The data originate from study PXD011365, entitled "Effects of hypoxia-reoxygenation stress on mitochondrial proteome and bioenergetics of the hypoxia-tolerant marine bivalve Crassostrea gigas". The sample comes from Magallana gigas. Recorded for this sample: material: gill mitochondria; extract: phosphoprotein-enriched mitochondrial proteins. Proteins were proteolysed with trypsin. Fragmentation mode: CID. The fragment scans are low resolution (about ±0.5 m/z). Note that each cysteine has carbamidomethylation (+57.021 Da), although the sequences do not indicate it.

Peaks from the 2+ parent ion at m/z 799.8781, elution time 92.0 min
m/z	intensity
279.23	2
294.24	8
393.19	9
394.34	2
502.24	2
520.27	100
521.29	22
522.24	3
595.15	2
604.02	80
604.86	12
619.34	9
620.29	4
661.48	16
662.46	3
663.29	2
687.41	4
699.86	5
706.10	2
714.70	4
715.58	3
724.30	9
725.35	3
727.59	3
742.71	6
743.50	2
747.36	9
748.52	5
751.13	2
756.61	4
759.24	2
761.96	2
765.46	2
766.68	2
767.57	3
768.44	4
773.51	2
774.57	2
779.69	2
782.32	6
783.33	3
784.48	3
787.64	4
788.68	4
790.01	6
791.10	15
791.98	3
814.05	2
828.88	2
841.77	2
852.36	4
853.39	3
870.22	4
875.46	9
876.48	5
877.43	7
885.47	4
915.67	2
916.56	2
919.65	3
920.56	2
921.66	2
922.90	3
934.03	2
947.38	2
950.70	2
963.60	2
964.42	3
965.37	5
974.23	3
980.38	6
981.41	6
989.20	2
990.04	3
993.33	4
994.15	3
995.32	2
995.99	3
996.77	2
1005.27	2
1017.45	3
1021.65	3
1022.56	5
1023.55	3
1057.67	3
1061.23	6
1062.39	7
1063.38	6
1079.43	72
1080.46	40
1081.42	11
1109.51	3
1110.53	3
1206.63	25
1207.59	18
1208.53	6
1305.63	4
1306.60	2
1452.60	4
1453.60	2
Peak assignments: 294.24 = y2 +FK | 520.27 = y4 +PE | 619.34 = y5 +V | 747.36 = y6 +Q | 875.46 = y7 +Q | 1022.56 = y8 +F | 1109.51 = y9 +S | 1206.63 = y10 +P | 604.02 = y10++ | 661.48 = y11++ +D | 393.19 = b4 | 724.30 = b7 +PSF | 852.36 = b8 +Q | 980.38 = b9 +Q | 1079.43 = b10 +V | 1305.63 = b12 +PE | 1452.60 = b13 +F | 502.24 = y4-H2O | 1062.39 = b10-NH3 | 791.10 = parent-H2O++ | 394.34 = b4 iso1 | 521.29 = y4 iso1 | 620.29 = y5 iso1 | 725.35 = b7 iso1 | 748.52 = y6 iso1 | 853.39 = b8 iso1 | 876.48 = y7 iso1 | 1023.55 = y8 iso1 | 1063.38 = b10-NH3 iso1 | 1080.46 = b10 iso1 | 1110.53 = y9 iso1 | 1207.59 = y10 iso1 | 1306.60 = b12 iso1 | 1453.60 = b13 iso1
Best hit: GGYDPSFQQVPEFK
Match probability: 99%
Modified residues: none | Calculated mass: 1597.7413 Da | Matched intensity: 70% | Bonds covered: 10 of 13 | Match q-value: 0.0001